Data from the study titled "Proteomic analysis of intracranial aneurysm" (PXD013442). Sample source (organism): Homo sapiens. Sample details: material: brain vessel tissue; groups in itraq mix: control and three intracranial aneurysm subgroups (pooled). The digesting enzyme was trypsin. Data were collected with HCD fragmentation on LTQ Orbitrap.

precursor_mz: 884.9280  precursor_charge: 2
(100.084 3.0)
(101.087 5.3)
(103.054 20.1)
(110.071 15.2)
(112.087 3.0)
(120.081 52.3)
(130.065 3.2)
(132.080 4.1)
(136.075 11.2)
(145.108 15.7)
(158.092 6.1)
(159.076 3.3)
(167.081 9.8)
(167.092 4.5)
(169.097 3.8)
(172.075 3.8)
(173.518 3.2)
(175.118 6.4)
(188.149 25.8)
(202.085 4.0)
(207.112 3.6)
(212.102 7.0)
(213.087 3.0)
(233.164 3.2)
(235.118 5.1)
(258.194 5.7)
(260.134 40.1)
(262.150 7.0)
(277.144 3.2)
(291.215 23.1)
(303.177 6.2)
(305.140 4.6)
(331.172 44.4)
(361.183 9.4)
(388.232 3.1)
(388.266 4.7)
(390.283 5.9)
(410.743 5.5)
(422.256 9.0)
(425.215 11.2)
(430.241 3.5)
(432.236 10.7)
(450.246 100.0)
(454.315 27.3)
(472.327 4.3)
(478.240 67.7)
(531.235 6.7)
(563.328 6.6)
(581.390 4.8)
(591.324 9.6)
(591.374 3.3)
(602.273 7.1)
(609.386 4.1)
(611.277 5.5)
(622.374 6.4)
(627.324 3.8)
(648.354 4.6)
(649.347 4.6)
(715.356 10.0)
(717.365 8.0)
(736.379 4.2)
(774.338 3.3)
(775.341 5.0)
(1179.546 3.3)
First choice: [+144.1021]-DAFLGSFLYE[+57.0215]YSR
Reliability: 90%
Mods: an iTRAQ 4-plex tag on the N-terminus and carbamidomethylation on E10; Calculated monoisotopic mass: 1767.8590 Da; Share of listed intensity explained: 56%; Bonds covered: 9 of 12; Source protein: Albumin (ALB, P02769); Protein positions: 347-359; Measured neutral mass: 1767.841 Da
Annotated peaks:
(100.084 3.0) = none
(101.087 5.3) = none
(103.054 20.1) = none
(110.071 15.2) = none
(112.087 3.0) = Imm-R-NH3
(120.081 52.3) = Imm-F
(130.065 3.2) = none
(132.080 4.1) = none
(136.075 11.2) = Imm-Y
(145.108 15.7) = whole tag
(158.092 6.1) = y1-NH3
(159.076 3.3) = none
(167.081 9.8) = none
(167.092 4.5) = none
(169.097 3.8) = none
(172.075 3.8) = none
(173.518 3.2) = none
(175.118 6.4) = y1
(188.149 25.8) = none
(202.085 4.0) = none
(207.112 3.6) = none
(212.102 7.0) = none
(213.087 3.0) = none
(233.164 3.2) = none
(235.118 5.1) = none
(258.194 5.7) = none
(260.134 40.1) = b1
(262.150 7.0) = y2
(277.144 3.2) = none
(291.215 23.1) = none
(303.177 6.2) = a2
(305.140 4.6) = none
(331.172 44.4) = b2
(361.183 9.4) = none
(388.232 3.1) = none
(388.266 4.7) = none
(390.283 5.9) = none
(410.743 5.5) = none
(422.256 9.0) = none
(425.215 11.2) = y3
(430.241 3.5) = none
(432.236 10.7) = none
(450.246 100.0) = a3
(454.315 27.3) = none
(472.327 4.3) = none
(478.240 67.7) = b3
(531.235 6.7) = none
(563.328 6.6) = a4
(581.390 4.8) = none
(591.324 9.6) = b4
(591.374 3.3) = none
(602.273 7.1) = none
(609.386 4.1) = none
(611.277 5.5) = y4
(622.374 6.4) = none
(627.324 3.8) = none
(648.354 4.6) = none
(649.347 4.6) = none
(715.356 10.0) = none
(717.365 8.0) = b6-H2O
(736.379 4.2) = none
(774.338 3.3) = y5
(775.341 5.0) = none
(1179.546 3.3) = none